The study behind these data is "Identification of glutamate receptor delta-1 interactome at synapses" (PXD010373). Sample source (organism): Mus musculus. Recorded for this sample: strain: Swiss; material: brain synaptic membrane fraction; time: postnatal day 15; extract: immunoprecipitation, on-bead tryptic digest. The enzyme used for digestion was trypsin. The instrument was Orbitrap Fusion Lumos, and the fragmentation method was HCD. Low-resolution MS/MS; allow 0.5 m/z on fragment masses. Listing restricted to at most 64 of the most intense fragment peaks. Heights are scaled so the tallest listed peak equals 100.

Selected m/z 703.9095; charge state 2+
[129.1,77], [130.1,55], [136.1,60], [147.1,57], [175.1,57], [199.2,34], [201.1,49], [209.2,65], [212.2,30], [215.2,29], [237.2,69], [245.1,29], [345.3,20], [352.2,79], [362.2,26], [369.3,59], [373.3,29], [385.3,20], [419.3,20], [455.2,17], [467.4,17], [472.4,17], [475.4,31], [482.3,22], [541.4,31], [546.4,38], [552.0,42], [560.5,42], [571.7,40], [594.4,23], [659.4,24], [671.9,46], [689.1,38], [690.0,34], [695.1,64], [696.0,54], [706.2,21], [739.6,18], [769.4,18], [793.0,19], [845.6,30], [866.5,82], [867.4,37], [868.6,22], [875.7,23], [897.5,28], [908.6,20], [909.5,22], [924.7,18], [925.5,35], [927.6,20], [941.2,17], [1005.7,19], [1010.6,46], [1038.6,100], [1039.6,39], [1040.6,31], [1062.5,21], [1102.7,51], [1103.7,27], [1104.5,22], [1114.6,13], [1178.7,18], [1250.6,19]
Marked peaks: 369.3: y(3) | 482.3: y(4) | 769.4: y(7) | 866.5: y(8) | 560.5: y(10)++ | 385.3: b(4) | 541.4: b(5) | 925.5: b(9) | 1038.6: b(10) | 147.1: a(2) | 897.5: a(9) | 175.1: y(1) or b(2) | 695.1: precursor-H2O++ | 867.4: y(8) iso1 | 1039.6: b(10) iso1
Suggested sequence: SSLPRPSSILPPR
Estimated confidence: high
Modified residues: none; Calculated monoisotopic mass: 1405.8041 Da; Matched intensity: 30%; Taxon: Mus musculus; Measured neutral mass: 1405.804 Da; Order not shown by the fragments: S1-L3, S7-I9, P11-R13